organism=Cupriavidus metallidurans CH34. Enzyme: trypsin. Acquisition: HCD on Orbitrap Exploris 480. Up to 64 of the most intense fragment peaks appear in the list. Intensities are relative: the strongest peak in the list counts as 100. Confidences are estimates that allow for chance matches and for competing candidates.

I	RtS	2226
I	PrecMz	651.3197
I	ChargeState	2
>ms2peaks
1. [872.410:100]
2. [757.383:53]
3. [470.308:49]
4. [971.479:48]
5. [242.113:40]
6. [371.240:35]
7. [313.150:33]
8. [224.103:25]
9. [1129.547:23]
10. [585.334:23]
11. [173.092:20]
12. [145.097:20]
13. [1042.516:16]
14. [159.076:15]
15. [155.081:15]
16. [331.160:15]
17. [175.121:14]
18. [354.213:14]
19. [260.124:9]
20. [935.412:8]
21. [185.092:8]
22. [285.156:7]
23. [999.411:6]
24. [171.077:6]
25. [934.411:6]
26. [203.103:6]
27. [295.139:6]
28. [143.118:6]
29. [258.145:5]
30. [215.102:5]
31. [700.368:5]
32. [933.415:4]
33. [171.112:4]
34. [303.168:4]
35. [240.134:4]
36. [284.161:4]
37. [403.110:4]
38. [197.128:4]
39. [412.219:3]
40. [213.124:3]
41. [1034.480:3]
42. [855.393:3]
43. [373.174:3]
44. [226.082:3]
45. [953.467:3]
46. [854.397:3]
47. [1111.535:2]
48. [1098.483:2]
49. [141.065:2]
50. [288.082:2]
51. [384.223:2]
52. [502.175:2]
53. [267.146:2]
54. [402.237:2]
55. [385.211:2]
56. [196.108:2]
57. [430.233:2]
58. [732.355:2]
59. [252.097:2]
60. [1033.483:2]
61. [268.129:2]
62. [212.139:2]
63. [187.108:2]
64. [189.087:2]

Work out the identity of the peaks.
{"141.065": "int. SA-H2O", "143.118": "int. AV-CO", "145.097": "a2", "155.081": "b2-H2O", "159.076": "int. SA", "171.077": "int. TS-H2O", "171.112": "int. AV", "173.092": "b2", "175.121": "y1", "187.108": "int. VD-CO", "189.087": "int. TS", "197.128": "int. VP", "215.102": "int. VD", "240.134": "int. SAV-H2O", "242.113": "b3-H2O", "258.145": "int. SAV", "260.124": "b3", "288.082": "int. DGD", "303.168": "a4", "313.150": "b4-H2O", "331.160": "b4", "354.213": "y3-NH3", "371.240": "y3", "373.174": "int. SAVD", "402.237": "a5", "403.110": "int. DGDD", "412.219": "b5-H2O", "430.233": "b5", "470.308": "y4", "585.334": "y5", "700.368": "y6", "757.383": "y7", "854.397": "y8-H2O", "872.410": "y8", "953.467": "y9-H2O", "971.479": "y9", "1042.516": "y10", "1111.535": "y11-H2O", "1129.547": "y11"}

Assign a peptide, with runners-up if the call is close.
ATSAVDGDDVPVR
ID confidence: very strong, 99%
Competing matches: n/a